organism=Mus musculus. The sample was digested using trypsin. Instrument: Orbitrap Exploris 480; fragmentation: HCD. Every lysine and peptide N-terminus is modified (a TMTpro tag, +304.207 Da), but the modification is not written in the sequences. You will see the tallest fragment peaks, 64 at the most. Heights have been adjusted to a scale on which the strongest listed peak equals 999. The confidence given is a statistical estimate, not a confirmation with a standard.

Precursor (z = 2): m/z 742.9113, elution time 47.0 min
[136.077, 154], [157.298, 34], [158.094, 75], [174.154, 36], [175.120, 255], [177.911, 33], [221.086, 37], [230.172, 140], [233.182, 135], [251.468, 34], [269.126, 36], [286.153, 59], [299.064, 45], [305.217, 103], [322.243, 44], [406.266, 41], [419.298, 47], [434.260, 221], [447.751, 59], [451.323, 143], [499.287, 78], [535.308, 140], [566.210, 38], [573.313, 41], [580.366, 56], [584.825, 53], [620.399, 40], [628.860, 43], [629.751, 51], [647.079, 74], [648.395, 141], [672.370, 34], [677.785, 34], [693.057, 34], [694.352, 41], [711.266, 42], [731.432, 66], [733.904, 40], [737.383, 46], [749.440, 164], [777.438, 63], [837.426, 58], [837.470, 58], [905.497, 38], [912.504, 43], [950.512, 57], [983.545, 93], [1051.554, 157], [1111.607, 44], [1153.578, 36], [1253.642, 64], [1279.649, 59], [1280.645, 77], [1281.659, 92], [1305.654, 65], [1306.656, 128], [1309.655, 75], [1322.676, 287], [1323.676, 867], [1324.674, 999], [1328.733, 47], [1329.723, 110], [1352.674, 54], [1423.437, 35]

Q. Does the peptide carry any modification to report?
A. No reportable modification.

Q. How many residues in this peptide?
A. 10 amino acid residues.

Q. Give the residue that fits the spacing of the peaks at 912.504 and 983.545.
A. They sit 71.041 apart, and that matches alanine (A) (residue mass 71.037).

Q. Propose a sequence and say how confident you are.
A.
#1 ETLTYAQAQR: confident

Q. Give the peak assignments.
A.
| m/z | ion |
|---|---|
| 136.077 | Y immonium |
| 158.094 | y1-NH3 |
| 175.120 | y1 |
| 286.153 | y2-NH3 |
| 305.217 | whole tag |
| 406.266 | a1 |
| 434.260 | b1 |
| 535.308 | b2 |
| 573.313 | y5 |
| 620.399 | a3 |
| 648.395 | b3 |
| 731.432 | b4-H2O |
| 733.904 | prec-H2O++ |
| 749.440 | b4 |
| 837.426 | y7 |
| 912.504 | b5 |
| 950.512 | y8 |
| 983.545 | b6 |
| 1051.554 | y9 |
| 1111.607 | b7 |